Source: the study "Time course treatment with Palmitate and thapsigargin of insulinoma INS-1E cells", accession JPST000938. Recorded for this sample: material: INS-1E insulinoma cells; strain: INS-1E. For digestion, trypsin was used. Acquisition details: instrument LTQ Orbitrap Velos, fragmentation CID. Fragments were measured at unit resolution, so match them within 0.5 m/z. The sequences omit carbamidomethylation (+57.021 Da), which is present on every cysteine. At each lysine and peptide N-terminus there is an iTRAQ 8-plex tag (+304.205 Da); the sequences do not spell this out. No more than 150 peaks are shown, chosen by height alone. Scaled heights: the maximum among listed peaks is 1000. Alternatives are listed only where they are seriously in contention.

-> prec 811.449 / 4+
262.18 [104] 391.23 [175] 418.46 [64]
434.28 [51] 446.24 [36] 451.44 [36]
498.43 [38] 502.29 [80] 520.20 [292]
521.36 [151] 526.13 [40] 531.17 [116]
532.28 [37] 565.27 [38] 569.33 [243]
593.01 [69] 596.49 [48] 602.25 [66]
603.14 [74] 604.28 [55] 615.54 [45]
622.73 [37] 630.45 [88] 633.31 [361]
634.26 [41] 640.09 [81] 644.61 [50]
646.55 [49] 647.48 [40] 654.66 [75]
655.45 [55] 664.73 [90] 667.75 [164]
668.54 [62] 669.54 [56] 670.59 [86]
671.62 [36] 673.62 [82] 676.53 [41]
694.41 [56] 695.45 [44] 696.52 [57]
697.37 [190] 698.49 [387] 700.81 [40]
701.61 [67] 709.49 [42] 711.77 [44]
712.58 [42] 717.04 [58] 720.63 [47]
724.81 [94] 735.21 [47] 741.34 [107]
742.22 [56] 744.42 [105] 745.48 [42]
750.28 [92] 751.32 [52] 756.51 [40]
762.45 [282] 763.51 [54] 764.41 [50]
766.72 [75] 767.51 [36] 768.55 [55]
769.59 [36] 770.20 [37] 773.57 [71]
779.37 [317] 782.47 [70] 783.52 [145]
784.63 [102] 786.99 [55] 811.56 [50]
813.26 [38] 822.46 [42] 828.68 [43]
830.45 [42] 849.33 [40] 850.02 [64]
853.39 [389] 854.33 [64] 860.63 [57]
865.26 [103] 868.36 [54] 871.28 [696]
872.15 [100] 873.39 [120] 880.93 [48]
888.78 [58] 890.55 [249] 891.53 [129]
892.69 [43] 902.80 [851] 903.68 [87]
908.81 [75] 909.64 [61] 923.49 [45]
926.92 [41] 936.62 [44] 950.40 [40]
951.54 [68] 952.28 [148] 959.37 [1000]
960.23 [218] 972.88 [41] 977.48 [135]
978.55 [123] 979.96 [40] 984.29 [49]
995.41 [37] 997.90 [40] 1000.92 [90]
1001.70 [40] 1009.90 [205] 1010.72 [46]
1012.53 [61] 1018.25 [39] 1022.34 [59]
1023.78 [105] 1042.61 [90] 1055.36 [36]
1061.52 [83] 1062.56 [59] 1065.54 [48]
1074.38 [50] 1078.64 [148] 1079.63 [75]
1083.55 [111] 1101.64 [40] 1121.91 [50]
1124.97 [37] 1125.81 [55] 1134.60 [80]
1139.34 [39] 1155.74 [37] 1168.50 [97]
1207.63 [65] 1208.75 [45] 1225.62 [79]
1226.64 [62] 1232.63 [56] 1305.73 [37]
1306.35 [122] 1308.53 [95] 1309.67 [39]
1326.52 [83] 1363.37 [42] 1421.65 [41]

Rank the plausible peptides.
ILLEKELQEVITM(ox)TSQELEESR
ID confidence: 99%

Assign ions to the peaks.
262.18  y2+
391.23  y3+
418.46  b1+
520.20  y4+
633.31  y5+
634.26  y5+ 13C
644.61  b3+
724.81  b7++
744.42  y6-H2O+
745.48  y6-H2O+ 13C
762.45  y6+
763.51  y6+ 13C
773.57  b4+
853.39  b9++
873.39  y7-NH3+
890.55  y7+
891.53  y7+ 13C
902.80  b10++
959.37  b11++
977.48  y8+
1000.92  b12-H2O++
1009.90  b12++
1061.52  y9-NH3+
1062.56  y9-NH3+ 13C
1078.64  y9+
1079.63  y9+ 13C
1083.55  b13++
1225.62  y10+
1226.64  y10+ 13C
1326.52  y11+